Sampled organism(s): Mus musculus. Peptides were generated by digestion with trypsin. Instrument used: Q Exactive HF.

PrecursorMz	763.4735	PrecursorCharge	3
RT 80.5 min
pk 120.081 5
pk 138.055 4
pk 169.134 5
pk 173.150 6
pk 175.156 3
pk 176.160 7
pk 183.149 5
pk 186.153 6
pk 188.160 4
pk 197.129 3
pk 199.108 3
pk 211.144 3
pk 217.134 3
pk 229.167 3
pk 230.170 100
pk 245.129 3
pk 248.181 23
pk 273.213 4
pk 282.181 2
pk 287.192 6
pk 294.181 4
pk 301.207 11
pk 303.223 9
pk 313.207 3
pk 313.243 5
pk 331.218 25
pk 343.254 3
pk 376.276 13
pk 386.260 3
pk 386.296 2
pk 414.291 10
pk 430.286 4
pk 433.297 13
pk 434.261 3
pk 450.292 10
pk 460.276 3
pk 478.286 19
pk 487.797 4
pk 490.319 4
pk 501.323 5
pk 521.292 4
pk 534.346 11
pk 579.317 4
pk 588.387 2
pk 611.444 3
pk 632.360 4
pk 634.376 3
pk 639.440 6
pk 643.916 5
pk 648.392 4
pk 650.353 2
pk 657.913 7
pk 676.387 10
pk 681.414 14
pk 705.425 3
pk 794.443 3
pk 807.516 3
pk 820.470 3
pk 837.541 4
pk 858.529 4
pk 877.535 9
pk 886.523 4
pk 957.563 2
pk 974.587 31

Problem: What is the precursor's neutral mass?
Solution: 2287.399 Da, found by subtracting 1.00728 from the m/z and multiplying the difference by 3.

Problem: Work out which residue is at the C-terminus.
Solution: Lysine, symbol K.

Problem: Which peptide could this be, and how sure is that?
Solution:
1. (tmt)-TFPTPIAK(tmt)PPVFTGK(tmt) 0.99

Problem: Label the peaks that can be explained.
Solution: [(230.170, "cleaved tag"), (974.587, "y7"), (331.218, "b1"), (478.286, "b2"), (681.414, "y4"), (376.276, "y1"), (433.297, "y2"), (534.346, "y3"), (450.292, "a2"), (676.387, "b4"), (303.223, "a1"), (877.535, "y6"), (657.913, "b8^2"), (639.440, "internal PIAK(tmt)"), (120.081, "imm. F"), (886.523, "b6"), (837.541, "internal PTPIAK(tmt)"), (294.181, "internal PPV"), (858.529, "a6"), (487.797, "y7^2"), (648.392, "a4"), (460.276, "b2-H2O"), (957.563, "b7"), (282.181, "internal PIA")]

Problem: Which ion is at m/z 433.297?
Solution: The peak at m/z 433.297 belongs to y2, i.e. the last 2 residues (GK), charge 1+.

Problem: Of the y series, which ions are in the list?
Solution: y1, y2, y3, y4, y6 and y7.

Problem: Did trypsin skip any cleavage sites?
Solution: It has none.